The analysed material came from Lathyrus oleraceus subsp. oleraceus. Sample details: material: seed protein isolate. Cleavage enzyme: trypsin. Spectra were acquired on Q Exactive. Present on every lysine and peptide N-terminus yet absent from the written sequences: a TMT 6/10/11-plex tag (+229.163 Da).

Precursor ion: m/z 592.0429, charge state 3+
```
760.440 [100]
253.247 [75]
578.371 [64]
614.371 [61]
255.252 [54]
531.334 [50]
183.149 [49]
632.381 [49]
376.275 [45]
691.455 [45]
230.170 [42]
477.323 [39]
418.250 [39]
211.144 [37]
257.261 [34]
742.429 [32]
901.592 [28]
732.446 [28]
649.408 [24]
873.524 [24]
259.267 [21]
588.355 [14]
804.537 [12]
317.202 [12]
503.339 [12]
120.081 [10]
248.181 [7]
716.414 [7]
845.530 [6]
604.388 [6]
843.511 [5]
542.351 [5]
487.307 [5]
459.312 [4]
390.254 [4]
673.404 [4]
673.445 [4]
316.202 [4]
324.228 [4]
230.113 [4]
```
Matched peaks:
  376.275 y1 +K
  477.323 y2 +T
  578.371 y3 +T
  691.455 y4 +L
  804.537 y5 +L
  901.592 y6 +P
  317.202 b1 +S
  418.250 b2 +T
  531.334 b3 +L
  632.381 b4 +T
  760.440 b5 +Q
  873.524 b6 +I
  459.312 y2-H2O
  673.445 y4-H2O
  614.371 b4-H2O
  742.429 b5-H2O
  390.254 a2
  503.339 a3
  604.388 a4
  732.446 a5
  845.530 a6
  183.149 internal IP-CO
  211.144 internal IP
  230.113 internal TQ
  324.228 internal IPL
  230.170 intact tag
Peptide candidates:
1. STLTQIPLLTTK, 99%
Molecular formula: C75[13C]8H146N16[15N]2O23
Cleavages seen: 11 of 11
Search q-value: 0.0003
Protein match: Ubiquitin-fold modifier-conjugating enzyme 1 (KIW84_050603, A0A9D5ACB0)
Protein positions: 10-21